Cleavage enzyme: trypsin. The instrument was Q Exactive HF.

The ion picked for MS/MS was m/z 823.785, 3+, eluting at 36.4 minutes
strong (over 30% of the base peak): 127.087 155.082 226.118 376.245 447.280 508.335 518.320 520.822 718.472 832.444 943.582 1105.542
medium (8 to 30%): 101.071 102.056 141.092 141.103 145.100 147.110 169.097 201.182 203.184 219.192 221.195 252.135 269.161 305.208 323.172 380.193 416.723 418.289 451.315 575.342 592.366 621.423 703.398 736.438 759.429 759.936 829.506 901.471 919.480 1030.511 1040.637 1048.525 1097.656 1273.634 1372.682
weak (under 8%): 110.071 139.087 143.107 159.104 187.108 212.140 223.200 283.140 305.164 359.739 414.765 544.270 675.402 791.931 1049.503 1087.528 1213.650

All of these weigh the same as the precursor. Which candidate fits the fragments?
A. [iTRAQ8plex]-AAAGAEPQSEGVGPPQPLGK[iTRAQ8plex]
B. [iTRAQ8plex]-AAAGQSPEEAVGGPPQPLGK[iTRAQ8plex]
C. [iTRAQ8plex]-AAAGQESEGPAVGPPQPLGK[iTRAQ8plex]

C
A count of matched b and y ions gives 15 for A, 16 for B and 20 for C.

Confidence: confident
Annotated peaks: y4 (718.472), y7^2 (520.822), b9 (1105.542), int(GP) (155.082), b1 (376.245), int(GP-CO) (127.087), b3 (518.320), int(PQ) (226.118), b2 (447.280), y6 (943.582), b6 (832.444), y2 (508.335), b8 (1048.525), b5 (703.398), int(PPQ) (323.172), y7 (1040.637), y8 (1097.656), b11 (1273.634), int(PA) (169.097), b4 (575.342), intact tag (305.208), int(GPPQ) (380.193), b7 (919.480), y1 (451.315), int(PA-CO) (141.103), b7-H2O (901.471), y5-NH3 (829.506), imm. E (102.056), y3 (621.423), b8-H2O (1030.511), b12 (1372.682), int(GPP) (252.135), imm. Q (101.071), b9-H2O (1087.528), y4^2 (359.739), a5 (675.402)